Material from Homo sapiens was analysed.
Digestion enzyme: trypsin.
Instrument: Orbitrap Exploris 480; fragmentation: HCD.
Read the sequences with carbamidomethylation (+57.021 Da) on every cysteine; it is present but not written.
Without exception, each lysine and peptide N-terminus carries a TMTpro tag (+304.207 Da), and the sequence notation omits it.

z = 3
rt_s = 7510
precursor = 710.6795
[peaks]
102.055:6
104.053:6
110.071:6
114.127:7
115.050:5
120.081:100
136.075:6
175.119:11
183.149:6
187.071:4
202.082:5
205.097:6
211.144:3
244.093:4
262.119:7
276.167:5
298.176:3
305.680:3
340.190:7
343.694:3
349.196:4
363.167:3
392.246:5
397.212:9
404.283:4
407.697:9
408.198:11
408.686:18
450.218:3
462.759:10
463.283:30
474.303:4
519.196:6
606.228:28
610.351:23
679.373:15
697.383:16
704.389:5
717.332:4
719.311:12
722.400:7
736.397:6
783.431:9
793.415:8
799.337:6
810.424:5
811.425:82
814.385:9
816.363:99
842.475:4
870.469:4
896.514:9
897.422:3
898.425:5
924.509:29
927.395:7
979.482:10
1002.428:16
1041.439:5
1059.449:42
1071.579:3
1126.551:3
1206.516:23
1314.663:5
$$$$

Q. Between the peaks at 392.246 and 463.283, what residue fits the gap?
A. Gap: 71.037 | Match: alanine (A) | Residue mass: 71.037

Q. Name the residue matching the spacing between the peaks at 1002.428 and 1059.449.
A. A difference of 57.021 is observed; it matches glycine (G), residue mass 57.021.

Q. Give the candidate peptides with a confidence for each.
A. SAFSNLFGGEPLSY(ph)TR
Confidence in the match: 0.99

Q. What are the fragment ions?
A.
ion	m/z
Imm-E	102.055
int. GG	115.050
Imm-F	120.081
Imm-Y	136.075
y1	175.119
int. PL-CO	183.149
int. GE	187.071
int. SN	202.082
int. FG	205.097
int. PL	211.144
int. GGE	244.093
int. FGG	262.119
y2	276.167
int. PLS	298.176
b1	392.246
y6^2	408.686
b2	463.283
y3	519.196
y4	606.228
b3	610.351
b4-H2O	679.373
b4	697.383
y12^2	717.332
y5	719.311
a5	783.431
b5-H2O	793.415
y6-NH3	799.337
b5	811.425
y6	816.363
a6	896.514
b6	924.509
y7-H2O	927.395
y8	1002.428
y9-H2O	1041.439
y9	1059.449
b7	1071.579
y10	1206.516
b10	1314.663

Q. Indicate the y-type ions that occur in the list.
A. y1, y2, y3, y4, y5, y6, y8, y9, y10 and y12.

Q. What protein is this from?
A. Transferrin receptor protein 1 (TFRC, P02786), residues 7 to 22.